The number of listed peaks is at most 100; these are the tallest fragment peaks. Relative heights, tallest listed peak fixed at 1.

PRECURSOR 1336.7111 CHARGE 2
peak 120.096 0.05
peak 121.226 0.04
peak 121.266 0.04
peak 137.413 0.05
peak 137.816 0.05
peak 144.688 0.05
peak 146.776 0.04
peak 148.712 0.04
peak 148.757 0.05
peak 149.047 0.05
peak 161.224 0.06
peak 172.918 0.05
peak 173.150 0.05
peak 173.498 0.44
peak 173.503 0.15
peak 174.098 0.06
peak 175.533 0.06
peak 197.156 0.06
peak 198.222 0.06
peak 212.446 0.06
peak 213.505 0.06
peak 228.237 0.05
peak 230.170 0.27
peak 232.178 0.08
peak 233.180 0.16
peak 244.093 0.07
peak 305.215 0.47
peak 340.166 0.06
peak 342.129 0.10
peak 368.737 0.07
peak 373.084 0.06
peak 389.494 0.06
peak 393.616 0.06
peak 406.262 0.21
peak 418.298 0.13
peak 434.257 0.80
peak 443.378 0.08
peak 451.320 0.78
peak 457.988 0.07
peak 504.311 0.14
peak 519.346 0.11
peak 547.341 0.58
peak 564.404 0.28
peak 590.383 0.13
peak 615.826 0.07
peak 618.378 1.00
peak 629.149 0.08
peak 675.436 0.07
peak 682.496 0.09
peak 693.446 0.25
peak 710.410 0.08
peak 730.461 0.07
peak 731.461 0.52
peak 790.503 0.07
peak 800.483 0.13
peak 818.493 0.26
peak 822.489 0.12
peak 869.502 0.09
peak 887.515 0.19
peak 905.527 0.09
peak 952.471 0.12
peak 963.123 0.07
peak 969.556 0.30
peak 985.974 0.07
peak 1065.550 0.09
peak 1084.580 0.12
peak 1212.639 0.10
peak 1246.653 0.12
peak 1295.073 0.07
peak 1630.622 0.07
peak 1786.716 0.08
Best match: [+304.2071]-ELALSSPEDLTQDFEELK[+304.2071] (prob. 99%)
Modified residues: a TMTpro tag on the N-terminus and a TMTpro tag on K18
Theoretical neutral mass: 2671.4089 Da
Mass error: -0.5 ppm
Backbone bonds with an ion: 14 of 17
Neutral mass: 2671.408 Da
Identified fragments: 244.093 = QD internal, 305.215 = tag ion, 342.129 = PED internal, 406.262 = a1, 434.257 = b1, 451.320 = y1, 519.346 = a2, 547.341 = b2, 564.404 = y2, 590.383 = a3, 618.378 = b3, 675.436 = y3-H2O, 693.446 = y3, 731.461 = b4, 790.503 = a5, 800.483 = b5-H2O, 818.493 = b5, 822.489 = y4, 887.515 = b6-H2O, 905.527 = b6, 969.556 = y5, 1084.580 = y6, 1212.639 = y7, 1246.653 = b9

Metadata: Sample from Rattus norvegicus. Sample conditions: material: whole brain. Proteins were digested with trypsin. Which instrument and fragmentation? Orbitrap Fusion and HCD.